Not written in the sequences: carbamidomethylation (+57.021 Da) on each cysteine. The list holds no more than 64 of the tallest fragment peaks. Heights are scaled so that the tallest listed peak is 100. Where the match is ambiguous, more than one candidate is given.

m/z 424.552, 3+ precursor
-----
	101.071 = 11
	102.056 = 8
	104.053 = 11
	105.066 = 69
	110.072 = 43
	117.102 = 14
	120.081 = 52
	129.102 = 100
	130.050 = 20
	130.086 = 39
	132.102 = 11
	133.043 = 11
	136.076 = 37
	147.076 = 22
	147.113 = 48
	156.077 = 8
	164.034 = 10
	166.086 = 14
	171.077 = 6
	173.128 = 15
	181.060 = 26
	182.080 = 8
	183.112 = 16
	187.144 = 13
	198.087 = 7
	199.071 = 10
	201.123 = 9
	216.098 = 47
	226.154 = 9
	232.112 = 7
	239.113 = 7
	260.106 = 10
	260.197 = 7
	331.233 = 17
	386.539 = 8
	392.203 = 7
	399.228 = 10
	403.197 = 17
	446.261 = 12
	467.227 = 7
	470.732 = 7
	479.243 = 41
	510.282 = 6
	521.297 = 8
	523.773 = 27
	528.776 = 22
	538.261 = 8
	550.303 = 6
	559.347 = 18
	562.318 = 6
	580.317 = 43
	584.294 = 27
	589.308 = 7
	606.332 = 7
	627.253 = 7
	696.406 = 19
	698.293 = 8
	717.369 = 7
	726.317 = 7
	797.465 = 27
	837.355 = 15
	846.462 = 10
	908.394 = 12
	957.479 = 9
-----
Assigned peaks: y1-H2O = 129.102, y1 = 147.113, b2 = 216.098, H immonium = 110.072, y8++ = 479.243, y1-NH3 = 130.086, y10-NH3++ = 584.294, y9++ = 528.776, y6 = 696.406, y5 = 559.347, y3 = 331.233, y4 = 446.261, C(cam) immonium = 133.043, Q immonium = 101.071, y7++ = 399.228, b2-NH3 = 199.071, y8 = 957.479, y2 = 260.197, y8-NH3++ = 470.732, b2-H2O = 198.087, internal-THLD = 467.227
Best hit: SQVCTHLDALK (confidence 0.99)
Monoisotopic mass: 1270.6340 Da
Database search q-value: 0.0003
Protein match: Adenylate kinase isoenzyme 1 (AK1, P00568)

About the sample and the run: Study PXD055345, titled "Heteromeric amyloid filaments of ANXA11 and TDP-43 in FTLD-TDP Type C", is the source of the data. Taxon: Homo sapiens. Experimental condition: material: prefrontal cortex, sarkosyl-insoluble filament extract; clinical group: FTLD-TDP type C; extract: sarkosyl-insoluble, chymotrypsin digest; fraction: 3. Protein cleavage by chymotrypsin. MS2 spectra: HCD, acquired on Q Exactive Plus.